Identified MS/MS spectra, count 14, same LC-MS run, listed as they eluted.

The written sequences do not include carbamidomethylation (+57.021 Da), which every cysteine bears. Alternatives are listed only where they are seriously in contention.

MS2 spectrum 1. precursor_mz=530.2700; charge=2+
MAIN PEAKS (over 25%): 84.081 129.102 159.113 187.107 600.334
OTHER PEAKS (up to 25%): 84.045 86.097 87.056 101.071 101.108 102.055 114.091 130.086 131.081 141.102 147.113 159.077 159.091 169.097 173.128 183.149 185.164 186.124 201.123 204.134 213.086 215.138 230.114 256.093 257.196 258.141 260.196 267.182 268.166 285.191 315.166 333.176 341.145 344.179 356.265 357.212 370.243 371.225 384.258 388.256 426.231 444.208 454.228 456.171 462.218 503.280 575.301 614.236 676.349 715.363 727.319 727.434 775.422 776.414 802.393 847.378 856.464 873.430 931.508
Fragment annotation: y1 = 147.113, y2 = 260.196, y3 = 388.256, y4 = 503.280, y5 = 600.334, y6 = 715.363, y7 = 802.393, y8 = 873.430, b2 = 187.107, b3 = 258.141, y1-H2O = 129.102, y1-NH3 = 130.086, y3-H2O = 370.243, y3-NH3 = 371.225, b2-H2O = 169.097, a2 = 159.113, internal AS-CO = 131.081, internal AS = 159.077, internal DP = 213.086, internal PDQ = 341.145, internal PDQL = 454.228, internal DPDQ = 456.171, imm(Q-NH3) = 84.045, imm(K-NH3) = 84.081, imm(L/I) = 86.097, imm(Q) = 101.071, imm(K) = 101.108
Likeliest peptide: SVASDPDQLK (99%)
Probably co-isolated: KGVVTLEEGK [z=2] - b2 = 186.124, y2 = 204.134, b3 = 285.191, y3 = 333.176, b4 = 384.258, y4 = 462.218, y5 = 575.301, y6 = 676.349, b7 = 727.434, y7 = 775.422, y9 = 931.508

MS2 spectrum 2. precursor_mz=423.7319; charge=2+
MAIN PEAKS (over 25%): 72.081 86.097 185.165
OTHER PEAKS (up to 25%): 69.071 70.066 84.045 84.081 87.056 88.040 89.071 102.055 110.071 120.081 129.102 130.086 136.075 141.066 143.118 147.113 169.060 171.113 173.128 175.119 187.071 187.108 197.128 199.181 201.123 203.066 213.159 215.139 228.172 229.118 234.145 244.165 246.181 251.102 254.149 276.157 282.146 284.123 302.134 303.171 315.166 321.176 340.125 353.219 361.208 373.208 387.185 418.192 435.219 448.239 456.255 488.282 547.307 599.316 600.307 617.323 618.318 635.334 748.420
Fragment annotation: y1 = 147.113, y2 = 246.181, y3 = 361.208, y4 = 448.239, y5 = 547.307, b2 = 187.071, y1-H2O = 129.102, y1-NH3 = 130.086, y2-H2O = 228.172, b2-H2O = 169.060, b3-H2O = 282.146, a1 = 102.055, internal GI-CO = 143.118, internal GI = 171.113, internal VS = 187.108, internal SD = 203.066, internal VSD-H2O = 284.123, internal VSD = 302.134, imm(V) = 72.081, imm(E-H2O) = 84.045, imm(K-NH3) = 84.081, imm(L/I) = 86.097, imm(D) = 88.040
Likeliest peptide: EGIVSDVK (99%)
Probably co-isolated: VLSLNSSK [z=2] - b2 = 213.159, y2 = 234.145, y3 = 321.176, y4 = 435.219, y6 = 635.334, y7 = 748.420

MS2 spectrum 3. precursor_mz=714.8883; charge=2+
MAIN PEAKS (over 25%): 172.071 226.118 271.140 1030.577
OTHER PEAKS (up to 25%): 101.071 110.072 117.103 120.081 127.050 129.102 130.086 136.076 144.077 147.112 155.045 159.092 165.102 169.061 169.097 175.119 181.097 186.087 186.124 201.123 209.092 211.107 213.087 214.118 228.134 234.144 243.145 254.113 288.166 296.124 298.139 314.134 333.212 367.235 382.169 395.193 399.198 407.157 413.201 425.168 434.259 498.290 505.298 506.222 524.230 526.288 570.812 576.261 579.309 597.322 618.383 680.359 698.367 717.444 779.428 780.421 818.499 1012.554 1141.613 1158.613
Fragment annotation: y1 = 147.112, y2 = 234.144, y3 = 333.212, y4 = 434.259, y5 = 505.298, y6 = 618.383, y7 = 717.444, y8 = 818.499, y10 = 1030.577, b2 = 172.071, b3 = 271.140, b4 = 399.198, y1-H2O = 129.102, y1-NH3 = 130.086, y11-NH3 = 1141.613, y11-H2O²⁺ = 570.812, b2-NH3 = 155.045, b3-NH3 = 254.113, b4-NH3 = 382.169, a2 = 144.077, a3 = 243.145, internal NV-CO = 186.124, internal TV = 201.123, internal PD = 213.087, internal NV = 214.118, internal QP = 226.118, internal VQ = 228.134, internal PDT-H2O = 296.124, internal PDT = 314.134, internal PDTV = 413.201, internal PDTVL = 526.288, internal PDTVLA = 597.322, imm(Q) = 101.071
Likeliest peptide: GNVQPDTVLATVSK (99%)

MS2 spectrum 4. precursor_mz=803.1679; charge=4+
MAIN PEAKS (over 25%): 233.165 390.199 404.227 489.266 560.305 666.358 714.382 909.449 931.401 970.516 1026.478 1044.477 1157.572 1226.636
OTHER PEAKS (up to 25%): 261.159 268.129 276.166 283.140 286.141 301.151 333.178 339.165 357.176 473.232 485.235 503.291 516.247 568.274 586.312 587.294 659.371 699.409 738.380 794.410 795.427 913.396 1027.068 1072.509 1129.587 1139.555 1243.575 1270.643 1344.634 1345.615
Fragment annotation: y3 = 333.178, y4 = 390.199, y5 = 489.266, y6 = 560.305, y7 = 659.371, y12 = 1129.587, y13 = 1226.636, y20²⁺ = 970.516, b9 = 931.401, b10 = 1044.477, b11 = 1157.572, b12 = 1270.643, b9-H2O = 913.396, b10-H2O = 1026.478, b11-H2O = 1139.555, internal PST-H2O = 268.129, internal PQG = 283.140, internal PST = 286.141, internal TAQ = 301.151, internal EGGI = 357.176, internal PSTAQ = 485.235, internal PQGGEV = 568.274
Likeliest peptide: EAEEKTEGGILLPSTAQTKPQGGEVVAVGEGK (90%)

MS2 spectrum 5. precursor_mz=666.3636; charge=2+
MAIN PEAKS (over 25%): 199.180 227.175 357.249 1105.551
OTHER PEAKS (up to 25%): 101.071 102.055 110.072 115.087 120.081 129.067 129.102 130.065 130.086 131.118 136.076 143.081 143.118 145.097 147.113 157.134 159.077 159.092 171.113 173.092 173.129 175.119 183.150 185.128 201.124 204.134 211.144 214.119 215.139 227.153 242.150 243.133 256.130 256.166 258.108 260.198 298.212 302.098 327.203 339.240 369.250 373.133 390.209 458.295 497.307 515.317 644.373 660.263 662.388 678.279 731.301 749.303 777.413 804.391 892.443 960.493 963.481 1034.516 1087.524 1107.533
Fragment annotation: y1 = 147.113, y2 = 260.198, y3 = 357.249, y4 = 458.295, y5 = 515.317, y6 = 662.388, y7 = 777.413, y8 = 892.443, y9 = 963.481, y10 = 1034.516, y11 = 1105.551, b2 = 227.175, b3 = 298.212, b4 = 369.250, y1-H2O = 129.102, y1-NH3 = 130.086, y3-H2O = 339.240, y5-H2O = 497.307, y6-H2O = 644.373, a2 = 199.180, internal AA-CO = 115.087, internal AA = 143.081, internal IA-CO = 157.134, internal GT = 159.077, internal PL-CO = 183.150, internal IA = 185.128, internal PL = 211.144, internal AAA = 214.119, internal GTP = 256.130, internal IAA = 256.166, internal AAD = 258.108, internal ADD = 302.098, internal IAAA = 327.203, internal AADD = 373.133, imm(F) = 120.081
Likeliest peptide: IIAAADDFGTPLK (99%)

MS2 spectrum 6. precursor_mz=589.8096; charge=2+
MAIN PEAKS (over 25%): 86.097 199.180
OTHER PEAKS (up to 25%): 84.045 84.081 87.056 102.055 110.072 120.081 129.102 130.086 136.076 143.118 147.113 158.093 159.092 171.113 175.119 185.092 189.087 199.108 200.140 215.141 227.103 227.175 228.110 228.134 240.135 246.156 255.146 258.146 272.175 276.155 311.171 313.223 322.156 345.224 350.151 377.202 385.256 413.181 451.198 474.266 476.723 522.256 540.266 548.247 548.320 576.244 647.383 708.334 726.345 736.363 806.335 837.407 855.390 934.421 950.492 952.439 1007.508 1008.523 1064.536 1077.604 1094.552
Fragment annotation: y1 = 147.113, y2 = 276.155, y3 = 377.202, y4 = 540.266, y5 = 726.345, y6 = 855.390, y7 = 952.439, y7²⁺ = 476.723, b2 = 227.175, y1-H2O = 129.102, y1-NH3 = 130.086, y2-H2O = 258.146, y4-H2O = 522.256, y5-H2O = 708.334, y7-H2O = 934.421, a2 = 199.180, internal PE-CO = 199.108, internal PE = 227.103, internal WY-CO = 322.156, internal WY = 350.151, internal PEW = 413.181, internal WYT = 451.198, internal PEWY = 576.244, internal PEWYTE = 806.335, imm(E-H2O) = 84.045, imm(K-NH3) = 84.081, imm(L/I) = 86.097, imm(E) = 102.055, imm(Y) = 136.076, imm(W) = 159.092
Likeliest peptide: LLPEWYTEK (99%)
Probably co-isolated: IGGLTFDEVAR [z=2] - b2 = 171.113, y1 = 175.119, b3 = 228.134, y2 = 246.156, y3 = 345.224, y4 = 474.266, y6 = 736.363, y7 = 837.407, y8 = 950.492, y9 = 1007.508, y10 = 1064.536

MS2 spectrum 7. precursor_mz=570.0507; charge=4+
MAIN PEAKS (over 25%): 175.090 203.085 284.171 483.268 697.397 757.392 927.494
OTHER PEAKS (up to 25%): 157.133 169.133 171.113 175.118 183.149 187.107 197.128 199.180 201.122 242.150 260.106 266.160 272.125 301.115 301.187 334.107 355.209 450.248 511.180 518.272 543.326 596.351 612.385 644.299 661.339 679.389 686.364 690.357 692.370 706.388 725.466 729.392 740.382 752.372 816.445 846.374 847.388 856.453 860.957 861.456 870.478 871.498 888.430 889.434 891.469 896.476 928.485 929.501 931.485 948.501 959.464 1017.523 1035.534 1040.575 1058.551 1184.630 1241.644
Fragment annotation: y2 = 284.171, y3 = 355.209, y5 = 483.268, y6 = 596.351, y7 = 697.397, y9 = 891.469, y10 = 948.501, y11 = 1035.534, y11²⁺ = 518.272, y21³⁺ = 692.370, b2 = 203.085, b3 = 260.106, b8 = 846.374, b9 = 959.464, y2-H2O = 266.160, y7-H2O = 679.389, y8-H2O = 816.445, y10-NH3 = 931.485, y11-H2O = 1017.523, a2 = 175.090, internal GL = 171.113, internal LS = 201.122, internal IGA = 242.150
Likeliest peptide: AMGLSDRDIVALSGGHTIGAAHK (99%)

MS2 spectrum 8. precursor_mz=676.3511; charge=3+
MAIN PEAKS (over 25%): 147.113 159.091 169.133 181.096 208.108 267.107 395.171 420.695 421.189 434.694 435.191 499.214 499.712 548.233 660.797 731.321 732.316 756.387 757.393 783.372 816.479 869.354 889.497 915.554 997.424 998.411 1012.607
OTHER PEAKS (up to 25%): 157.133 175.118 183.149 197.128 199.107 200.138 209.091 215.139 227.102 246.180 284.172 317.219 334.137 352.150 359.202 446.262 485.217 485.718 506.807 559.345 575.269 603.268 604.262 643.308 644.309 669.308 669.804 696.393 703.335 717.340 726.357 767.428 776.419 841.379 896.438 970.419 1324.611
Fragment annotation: y1 = 147.113, y2 = 246.180, y3 = 317.219, y4 = 446.262, y5 = 559.345, y8 = 816.479, y9 = 915.554, y10 = 1012.607, y10²⁺ = 506.807, b2-H2O = 208.108, b2-NH3 = 209.091, b3-NH3 = 395.171, b5-NH3 = 603.268, b6-H2O = 731.321, b6-NH3 = 732.316, b7-H2O²⁺ = 434.694, b7-NH3²⁺ = 435.191, b8-H2O = 997.424, b8-NH3 = 998.411, b8-H2O²⁺ = 499.214, b8-NH3²⁺ = 499.712, b9-NH3²⁺ = 548.233, b12-H2O²⁺ = 669.308, b12-NH3²⁺ = 669.804, internal PV-CO = 169.133, internal PV = 197.128, internal EP-CO = 199.107, internal EP = 227.102, internal HE = 267.107, imm(W) = 159.091
Likeliest peptide: QPWAHEHEPVGSLLEAVK (90%)

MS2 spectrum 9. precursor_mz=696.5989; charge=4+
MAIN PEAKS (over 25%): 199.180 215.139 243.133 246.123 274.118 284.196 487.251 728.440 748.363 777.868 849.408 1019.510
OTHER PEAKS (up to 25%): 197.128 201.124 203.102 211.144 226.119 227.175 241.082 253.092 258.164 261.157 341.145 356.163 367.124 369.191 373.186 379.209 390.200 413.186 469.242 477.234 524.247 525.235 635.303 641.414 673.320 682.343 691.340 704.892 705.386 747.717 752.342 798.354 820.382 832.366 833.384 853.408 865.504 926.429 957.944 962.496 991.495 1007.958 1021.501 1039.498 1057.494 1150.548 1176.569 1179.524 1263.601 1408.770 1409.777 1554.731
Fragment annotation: y2 = 261.157, y3 = 390.200, y4 = 477.234, y6 = 635.303, y7 = 798.354, y8 = 926.429, y9 = 1039.498, y10 = 1176.569, y11 = 1263.601, y14 = 1554.731, y14²⁺ = 777.868, y18²⁺ = 1007.958, y19²⁺ = 1057.494, y20²⁺ = 1150.548, b3 = 284.196, y9-H2O = 1021.501, y15-H2O²⁺ = 833.384, internal SWV = 373.186, internal HIQ = 379.209
Likeliest peptide: AVIISWVTTEEPGHSHIQYGTSENK (99%)
Probably co-isolated: ELMGLTGGFPGGEK [z=2] - b2 = 243.133, y5 = 487.251, y7 = 691.340, y8 = 748.363, y9 = 849.408, y10 = 962.496

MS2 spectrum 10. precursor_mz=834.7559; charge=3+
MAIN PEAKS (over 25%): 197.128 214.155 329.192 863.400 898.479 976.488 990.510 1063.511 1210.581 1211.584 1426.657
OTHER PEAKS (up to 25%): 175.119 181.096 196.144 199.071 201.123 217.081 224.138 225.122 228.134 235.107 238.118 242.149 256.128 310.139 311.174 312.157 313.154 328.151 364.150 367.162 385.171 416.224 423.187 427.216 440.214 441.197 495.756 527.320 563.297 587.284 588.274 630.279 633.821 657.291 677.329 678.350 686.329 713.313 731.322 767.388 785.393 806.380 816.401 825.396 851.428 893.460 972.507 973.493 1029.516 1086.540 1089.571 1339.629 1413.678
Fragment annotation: y8 = 893.460, y9 = 990.510, y9²⁺ = 495.756, y10 = 1089.571, b2 = 235.107, b6 = 686.329, b7 = 785.393, b8 = 898.479, b9 = 1029.516, b10 = 1086.540, b13 = 1413.678, y9-H2O = 972.507, y9-NH3 = 973.493, b7-H2O = 767.388, b12-H2O²⁺ = 633.821, internal GPT-H2O = 238.118, internal GPT = 256.128, internal PTE-H2O = 310.139, internal PTE = 328.151, internal GPTE = 385.171, internal PTEV = 427.216
Likeliest peptide: FSLNHSVLMGPTEVPSQSTETIK (90%)
Probably co-isolated: QISEFSLGENFSPGR [z=2] - y1 = 175.119, b2 = 242.149, y3 = 329.192, y4 = 416.224, y5 = 563.297, y7 = 806.380, y8 = 863.400, y9 = 976.488, y10 = 1063.511, y11 = 1210.581, y12 = 1339.629, y13 = 1426.657

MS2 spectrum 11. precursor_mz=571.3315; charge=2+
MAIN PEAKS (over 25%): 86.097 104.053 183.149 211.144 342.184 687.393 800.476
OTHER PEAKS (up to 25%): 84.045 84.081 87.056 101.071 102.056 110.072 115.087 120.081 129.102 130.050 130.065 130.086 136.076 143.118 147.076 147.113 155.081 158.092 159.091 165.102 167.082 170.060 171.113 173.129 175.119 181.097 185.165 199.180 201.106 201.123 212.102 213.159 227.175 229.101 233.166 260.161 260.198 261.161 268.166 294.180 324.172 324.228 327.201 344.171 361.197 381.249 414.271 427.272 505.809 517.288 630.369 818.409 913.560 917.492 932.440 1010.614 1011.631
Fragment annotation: y1 = 175.119, y2 = 361.197, y4 = 517.288, y5 = 630.369, y6 = 687.393, y7 = 800.476, y8 = 913.560, y9 = 1010.614, y9²⁺ = 505.809, b2 = 229.101, b3 = 342.184, y1-NH3 = 158.092, y2-NH3 = 344.171, b3-H2O = 324.172, a2 = 201.106, internal IG-CO = 143.118, internal IG = 171.113, internal PI-CO = 183.149, internal II-CO = 199.180, internal PI = 211.144, internal II = 227.175, internal PII = 324.228, internal GLGV = 327.201, internal PIIG = 381.249, imm(L/I) = 86.097, imm(M) = 104.053, imm(W) = 159.091
Likeliest peptide: MPIIGLGVWR (99%)

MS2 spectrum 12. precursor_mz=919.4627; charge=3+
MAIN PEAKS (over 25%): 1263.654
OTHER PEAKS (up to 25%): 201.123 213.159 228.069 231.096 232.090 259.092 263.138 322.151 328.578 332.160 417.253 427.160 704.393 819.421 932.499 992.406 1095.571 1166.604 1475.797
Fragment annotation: y6 = 704.393, y7 = 819.421, y8 = 932.499, y9 = 1095.571, y10 = 1166.604, y11 = 1263.654, y13 = 1475.797, b2 = 259.092, b3-H2O = 427.160, b8-H2O = 992.406, a2 = 231.096, internal TV = 201.123, internal VL = 213.159, internal PAY = 332.160
Likeliest peptide: EEWYSDTVTAVLVPAYIDSTEIVR (90%)

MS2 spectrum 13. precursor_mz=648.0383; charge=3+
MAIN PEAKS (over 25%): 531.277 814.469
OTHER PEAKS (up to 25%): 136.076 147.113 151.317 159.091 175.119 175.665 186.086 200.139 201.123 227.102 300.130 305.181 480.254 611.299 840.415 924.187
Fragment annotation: y1 = 147.113, y3 = 305.181, y5 = 531.277, y8 = 814.469, b2 = 186.086, b3 = 300.130, internal PE = 227.102
Likeliest peptide: ANNLLFVSGVLGLIPETGK (90%)

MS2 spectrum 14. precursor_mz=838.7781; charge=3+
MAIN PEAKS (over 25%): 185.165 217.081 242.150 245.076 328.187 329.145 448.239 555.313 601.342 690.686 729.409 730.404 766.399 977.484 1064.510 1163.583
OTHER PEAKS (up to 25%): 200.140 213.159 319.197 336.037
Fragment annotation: y3 = 319.197, y4 = 448.239, y9 = 977.484, y10 = 1064.510, y11 = 1163.583, b2 = 213.159, b3 = 328.187, y2-H2O = 200.140, a2 = 185.165, internal SE = 217.081, internal IQ = 242.150, internal DE = 245.076, internal DVN = 329.145
Likeliest peptide: VLDVNLLDEVIQVSSEEAIETAK (90%)

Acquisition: Source species: Glycine max. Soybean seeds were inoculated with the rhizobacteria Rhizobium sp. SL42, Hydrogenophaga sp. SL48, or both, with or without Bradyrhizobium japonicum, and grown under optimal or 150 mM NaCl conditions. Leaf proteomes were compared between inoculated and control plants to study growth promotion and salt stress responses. Leaf protein extracted with a plant total protein kit after methanol/acetone washes, tryptic digestion, shotgun LC-MS/MS on Orbitrap, Mascot search against soybean RefSeq. The protein sample was treated with trypsin for digestion. The instrument was Q Exactive HF.